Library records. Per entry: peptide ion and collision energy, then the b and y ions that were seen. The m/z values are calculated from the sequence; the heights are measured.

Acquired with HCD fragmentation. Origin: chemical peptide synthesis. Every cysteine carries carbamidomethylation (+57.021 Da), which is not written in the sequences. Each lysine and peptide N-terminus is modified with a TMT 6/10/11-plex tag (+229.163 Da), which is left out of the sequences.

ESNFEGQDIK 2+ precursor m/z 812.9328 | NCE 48
'359.21' '100' = b1
'376.28' '66' = y1
'446.24' '45' = b2
'489.36' '42' = y2
'533.29' '4' = y7^2
'560.29' '59' = b3
'604.39' '6' = y3
'707.36' '14' = b4
'732.45' '1' = y4
'789.47' '4' = y5
'836.40' '10' = b5
'893.42' '5' = b6
'918.51' '1' = y6
'1021.48' '2' = b7
'1136.51' '3' = b8

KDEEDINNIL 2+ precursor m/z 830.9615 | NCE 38
'245.19' '2' = y2
'538.29' '100' = b5^2
'587.43' '3' = b1
'594.83' '20' = b6^2
'651.85' '71' = b7^2
'702.46' '5' = b2
'708.87' '75' = b8^2
'765.41' '6' = b9^2
'831.50' '45' = b3
'960.54' '2' = b4
'1075.57' '13' = b5
'1188.65' '3' = b6
'1302.69' '4' = b7
'1416.74' '3' = b8

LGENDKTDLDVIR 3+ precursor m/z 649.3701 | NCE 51
'175.12' '100' = y1
'288.20' '11' = y2
'343.25' '20' = b1
'387.27' '56' = y3
'400.28' '13' = b2
'502.30' '5' = y4
'529.32' '12' = b3
'558.33' '2' = b6^2
'615.38' '18' = y5
'643.36' '6' = b4
'666.36' '4' = b8^2
'730.41' '2' = y6
'758.39' '13' = b5
'831.46' '2' = y7

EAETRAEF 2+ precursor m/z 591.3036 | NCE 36
'166.09' '20' = y1
'295.13' '4' = y2
'359.21' '23' = b1
'408.72' '37' = b5^2
'430.25' '34' = b2
'444.24' '5' = b6^2
'508.76' '39' = b7^2
'522.27' '5' = y4
'559.29' '100' = b3
'623.31' '60' = y5
'660.34' '21' = b4
'752.36' '7' = y6
'816.44' '7' = b5
'823.39' '42' = y7

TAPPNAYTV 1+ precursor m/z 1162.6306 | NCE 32
'331.22' '25' = b1
'402.26' '66' = b2
'499.31' '9' = b3
'664.33' '6' = y6
'710.40' '17' = b5
'761.38' '100' = y7
'781.44' '19' = b6
'832.42' '6' = y8
'944.50' '15' = b7
'1045.55' '6' = b8